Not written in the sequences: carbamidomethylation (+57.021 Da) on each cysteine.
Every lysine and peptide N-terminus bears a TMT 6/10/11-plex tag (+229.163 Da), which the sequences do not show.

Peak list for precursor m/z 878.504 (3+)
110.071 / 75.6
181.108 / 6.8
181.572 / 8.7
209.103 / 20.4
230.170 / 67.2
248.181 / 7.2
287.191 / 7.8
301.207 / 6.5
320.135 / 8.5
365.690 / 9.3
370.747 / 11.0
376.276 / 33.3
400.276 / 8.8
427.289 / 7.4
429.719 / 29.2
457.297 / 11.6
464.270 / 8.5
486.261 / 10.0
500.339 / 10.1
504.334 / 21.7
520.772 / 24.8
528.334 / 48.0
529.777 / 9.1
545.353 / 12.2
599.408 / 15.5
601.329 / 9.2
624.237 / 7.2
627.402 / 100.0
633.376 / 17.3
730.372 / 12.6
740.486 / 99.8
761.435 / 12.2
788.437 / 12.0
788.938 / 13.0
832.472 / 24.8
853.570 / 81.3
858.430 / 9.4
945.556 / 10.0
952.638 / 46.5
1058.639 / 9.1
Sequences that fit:
1. GLGAVILVHAENGDLIAQEQK - 0.99
Modified residues: only the fixed ones
Elemental formula: C111[13C]8H199N29[15N]2O35
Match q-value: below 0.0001
Protein: Dihydropyrimidinase-related protein 1 (Crmp1, P97427)
Residues: 190-210
Residues the ladder does not order: A10-D14
Peak labels:
- 110.071: imm H
- 181.108: HA-CO internal
- 209.103: HA internal
- 230.170: tag ion
- 287.191: b1
- 376.276: y1
- 400.276: b2
- 457.297: b3
- 500.339: a4
- 504.334: y2
- 528.334: b4
- 545.353: b9(2+)
- 599.408: a5
- 627.402: b5
- 633.376: y3
- 740.486: b6
- 761.435: y4
- 788.437: b14(2+)
- 788.938: b14(2+) iso1
- 832.472: y5
- 853.570: b7
- 945.556: y6
- 952.638: b8
- 1058.639: y7

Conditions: Taxon: Mus musculus. Conditions of this sample: strain: C57BL/6J background; material: hippocampus; time: postnatal day 20; extract: total proteome (phospho-enrichment flow-through), high-pH reversed-phase fraction; tmt mix: 5 control and 5 Ndr1/2 double knockout hippocampi; fraction: high-pH fraction 4. Protease used: trypsin. Recorded with HCD fragmentation (instrument: Orbitrap Eclipse).